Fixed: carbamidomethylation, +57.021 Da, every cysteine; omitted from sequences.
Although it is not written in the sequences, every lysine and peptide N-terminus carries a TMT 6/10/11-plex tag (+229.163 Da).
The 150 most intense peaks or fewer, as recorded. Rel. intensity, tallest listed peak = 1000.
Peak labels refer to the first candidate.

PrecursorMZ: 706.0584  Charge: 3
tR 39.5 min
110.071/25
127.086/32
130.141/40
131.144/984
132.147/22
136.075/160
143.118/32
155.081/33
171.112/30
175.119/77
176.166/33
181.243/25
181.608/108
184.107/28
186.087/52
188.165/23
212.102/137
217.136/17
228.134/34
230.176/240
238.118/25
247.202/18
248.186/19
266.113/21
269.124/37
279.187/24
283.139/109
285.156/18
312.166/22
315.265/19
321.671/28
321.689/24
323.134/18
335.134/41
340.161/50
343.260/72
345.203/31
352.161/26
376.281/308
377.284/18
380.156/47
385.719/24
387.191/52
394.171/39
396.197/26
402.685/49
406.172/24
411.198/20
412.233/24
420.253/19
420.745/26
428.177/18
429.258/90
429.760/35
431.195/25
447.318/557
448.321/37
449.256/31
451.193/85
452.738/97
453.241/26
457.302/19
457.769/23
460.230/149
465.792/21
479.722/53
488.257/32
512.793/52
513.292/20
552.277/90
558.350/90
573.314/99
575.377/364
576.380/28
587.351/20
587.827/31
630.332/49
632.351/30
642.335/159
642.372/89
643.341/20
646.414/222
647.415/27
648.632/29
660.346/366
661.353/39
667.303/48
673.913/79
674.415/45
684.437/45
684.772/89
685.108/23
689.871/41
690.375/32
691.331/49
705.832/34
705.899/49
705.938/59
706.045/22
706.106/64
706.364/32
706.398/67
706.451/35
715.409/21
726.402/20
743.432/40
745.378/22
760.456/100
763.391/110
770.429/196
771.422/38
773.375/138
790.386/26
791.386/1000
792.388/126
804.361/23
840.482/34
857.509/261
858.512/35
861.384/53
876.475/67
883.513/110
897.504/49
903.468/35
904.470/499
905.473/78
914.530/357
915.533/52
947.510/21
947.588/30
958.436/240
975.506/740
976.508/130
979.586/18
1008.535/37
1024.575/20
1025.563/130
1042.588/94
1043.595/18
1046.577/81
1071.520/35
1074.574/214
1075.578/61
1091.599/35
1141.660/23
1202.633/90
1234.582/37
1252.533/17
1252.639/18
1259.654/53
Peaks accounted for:
m/z 127.086: int(GP-CO)
m/z 130.141: tag reporter
m/z 131.144: tag reporter
m/z 132.147: tag reporter 13C
m/z 143.118: int(AV-CO)
m/z 155.081: int(GP)
m/z 171.112: int(AV)
m/z 184.107: int(PN-CO)
m/z 186.087: int(QG)
m/z 212.102: int(PN)
m/z 228.134: int(VQ)
m/z 269.124: int(GPN)
m/z 283.139: int(QGP)
m/z 285.156: int(VQG)
m/z 340.161: int(GPNA)
m/z 345.203: b1
m/z 376.281: y1
m/z 377.284: y1 13C
m/z 420.745: y6-NH3 2+
m/z 429.258: y6 2+
m/z 429.760: y6 2+ 13C
m/z 447.318: y2
m/z 448.321: y2 13C
m/z 449.256: y7-NH3 2+
m/z 457.769: y7 2+
m/z 460.230: b2
m/z 558.350: y3-NH3
m/z 573.314: b3
m/z 575.377: y3
m/z 576.380: y3 13C
m/z 632.351: a4
m/z 642.335: b4-H2O
m/z 643.341: b4-H2O 13C
m/z 646.414: y4
m/z 647.415: y4 13C
m/z 660.346: b4
m/z 661.353: b4 13C
m/z 743.432: y5-NH3
m/z 760.456: y5
m/z 763.391: a5
m/z 773.375: b5-H2O
m/z 791.386: b5
m/z 792.388: b5 13C
m/z 840.482: y6-NH3
m/z 857.509: y6
m/z 858.512: y6 13C
m/z 876.475: a6
m/z 897.504: y7-NH3
m/z 904.470: b6
m/z 905.473: b6 13C
m/z 914.530: y7
m/z 915.533: y7 13C
m/z 947.510: a7
m/z 975.506: b7
m/z 976.508: b7 13C
m/z 1025.563: y8-NH3
m/z 1042.588: y8
m/z 1043.595: y8 13C
m/z 1046.577: a8
m/z 1074.574: b8
m/z 1075.578: b8 13C
m/z 1141.660: y9
m/z 1202.633: b9
m/z 1259.654: b10
Top candidate: DDLSMIAVQGPNAQAK
Reliability: very high
Modified residues: only the fixed ones; Elemental formula: C85[13C]8H156N22[15N]2O29S; Precursor mass error: +6.3 ppm; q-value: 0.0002; Protein match: Aminomethyltransferase (gcvT, Q8XD32); Location: 140-155; Order not shown by the fragments: none

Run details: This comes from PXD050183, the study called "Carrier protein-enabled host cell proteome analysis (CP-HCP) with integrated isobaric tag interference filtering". Species: Escherichia coli. DH5-alpha E. coli grown in LB, lysed, trypsin-digested, TMT-labelled and multiplexed with varying carrier proteome and BSA; analysed on Orbitrap Fusion by data-dependent MS2 or SPS-MS3 with real-time search. The sample: strain: DH5-alpha; material: cell lysate digest; medium: LB broth. Peptides were produced with trypsin as the protease. Fragment spectra were generated by HCD and measured on Orbitrap Fusion.